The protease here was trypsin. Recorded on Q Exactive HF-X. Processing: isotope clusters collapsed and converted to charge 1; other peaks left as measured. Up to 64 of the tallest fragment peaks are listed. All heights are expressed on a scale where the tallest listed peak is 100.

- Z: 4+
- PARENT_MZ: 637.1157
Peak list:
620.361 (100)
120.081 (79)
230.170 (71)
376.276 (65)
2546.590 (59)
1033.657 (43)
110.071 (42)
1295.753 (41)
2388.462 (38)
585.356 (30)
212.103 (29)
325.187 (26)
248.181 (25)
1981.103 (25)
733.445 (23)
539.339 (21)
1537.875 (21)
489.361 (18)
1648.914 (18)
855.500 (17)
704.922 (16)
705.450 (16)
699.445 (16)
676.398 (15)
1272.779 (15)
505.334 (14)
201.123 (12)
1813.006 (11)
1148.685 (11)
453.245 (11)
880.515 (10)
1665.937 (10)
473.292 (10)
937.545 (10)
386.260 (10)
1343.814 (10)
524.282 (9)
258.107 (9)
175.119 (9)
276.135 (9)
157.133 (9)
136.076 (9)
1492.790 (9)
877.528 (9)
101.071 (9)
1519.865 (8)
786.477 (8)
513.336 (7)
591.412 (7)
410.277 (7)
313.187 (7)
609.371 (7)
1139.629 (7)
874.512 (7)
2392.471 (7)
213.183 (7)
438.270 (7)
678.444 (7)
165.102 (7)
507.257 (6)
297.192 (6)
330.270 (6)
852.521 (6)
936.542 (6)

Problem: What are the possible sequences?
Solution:
  FK[TMT6plex]DIFQEIFDK[TMT6plex]HYK[TMT6plex]: almost certain, 99%

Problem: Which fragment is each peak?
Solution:
620.361	b3
120.081	immonium F
230.170	whole tag
376.276	y1
1033.657	y4
110.071	immonium H
1295.753	y6
733.445	b4
539.339	y2
1537.875	y8
1648.914	y9-NH3
704.922	y7++
705.450	a4
676.398	y3
505.334	b2
1813.006	y10
1148.685	y5
880.515	b5
1665.937	y9
473.292	int K[TMT6plex]D
258.107	int QE
276.135	int FQ
136.076	immonium Y
101.071	immonium Q
1519.865	y8-H2O
852.521	a5